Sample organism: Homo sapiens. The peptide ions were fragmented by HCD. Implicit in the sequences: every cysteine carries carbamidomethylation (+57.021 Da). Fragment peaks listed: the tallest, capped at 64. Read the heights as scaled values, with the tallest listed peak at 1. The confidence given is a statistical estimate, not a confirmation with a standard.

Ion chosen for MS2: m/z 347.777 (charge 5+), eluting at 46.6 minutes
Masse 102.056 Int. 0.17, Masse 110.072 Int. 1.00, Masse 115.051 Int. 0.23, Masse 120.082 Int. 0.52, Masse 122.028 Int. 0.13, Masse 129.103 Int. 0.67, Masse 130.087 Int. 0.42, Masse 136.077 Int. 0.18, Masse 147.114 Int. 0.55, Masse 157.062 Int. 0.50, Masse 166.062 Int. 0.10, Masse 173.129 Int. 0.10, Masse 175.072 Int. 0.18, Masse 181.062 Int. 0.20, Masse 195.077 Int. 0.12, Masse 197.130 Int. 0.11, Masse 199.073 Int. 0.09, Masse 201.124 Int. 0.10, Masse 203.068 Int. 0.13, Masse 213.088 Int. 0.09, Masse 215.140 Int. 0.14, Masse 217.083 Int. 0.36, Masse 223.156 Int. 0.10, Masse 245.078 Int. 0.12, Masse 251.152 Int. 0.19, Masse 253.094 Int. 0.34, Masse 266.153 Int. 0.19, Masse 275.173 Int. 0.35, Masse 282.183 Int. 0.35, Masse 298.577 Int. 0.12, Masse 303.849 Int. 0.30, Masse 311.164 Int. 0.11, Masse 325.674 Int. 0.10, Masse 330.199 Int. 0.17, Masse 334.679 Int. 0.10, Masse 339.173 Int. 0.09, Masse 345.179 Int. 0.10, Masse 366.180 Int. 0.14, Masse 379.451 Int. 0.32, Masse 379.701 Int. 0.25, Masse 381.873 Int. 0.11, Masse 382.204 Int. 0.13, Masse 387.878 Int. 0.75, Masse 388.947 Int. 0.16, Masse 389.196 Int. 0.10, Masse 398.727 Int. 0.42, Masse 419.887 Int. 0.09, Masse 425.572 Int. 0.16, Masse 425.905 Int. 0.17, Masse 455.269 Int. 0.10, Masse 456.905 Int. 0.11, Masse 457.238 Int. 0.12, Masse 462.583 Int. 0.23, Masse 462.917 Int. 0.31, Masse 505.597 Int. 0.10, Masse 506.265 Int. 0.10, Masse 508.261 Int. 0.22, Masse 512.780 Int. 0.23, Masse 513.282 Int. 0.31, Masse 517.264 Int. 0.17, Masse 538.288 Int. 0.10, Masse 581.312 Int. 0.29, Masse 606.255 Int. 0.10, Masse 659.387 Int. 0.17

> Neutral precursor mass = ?
Neutral mass: 1733.849 Da; formula: (m/z − 1.00728) × 5.

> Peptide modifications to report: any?
None.

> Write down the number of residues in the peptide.
The peptide has 14 residues.

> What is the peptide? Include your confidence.
1. SDEEIHDLHQRIDK: near certain, 99%

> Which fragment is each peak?
ion	m/z
imm. E	102.056
imm. H	110.072
y1-H2O	129.103
y1-NH3	130.087
y1	147.114
a2	175.072
b2	203.068
y6^3+	266.153
y7^3+	303.849
y5^2+	330.199
internal IHD	366.180
y9^3+	387.878
y6^2+	398.727
y10^3+	425.572
y10^3+ 13C	425.905
y7^2+	455.269
y8^2+	512.780
internal QRID	513.282
y9^2+	581.312
y5	659.387

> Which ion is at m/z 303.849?
Peak at m/z 303.849, assigned y7^3+: the last 7 residues (LHQRIDK), charge 3+.

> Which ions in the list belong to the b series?
b2.

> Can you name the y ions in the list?
y1, y5, y6, y7, y8, y9 and y10.

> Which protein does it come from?
Epoxide hydrolase 1 (EPHX1, P07099), residues 56 to 69.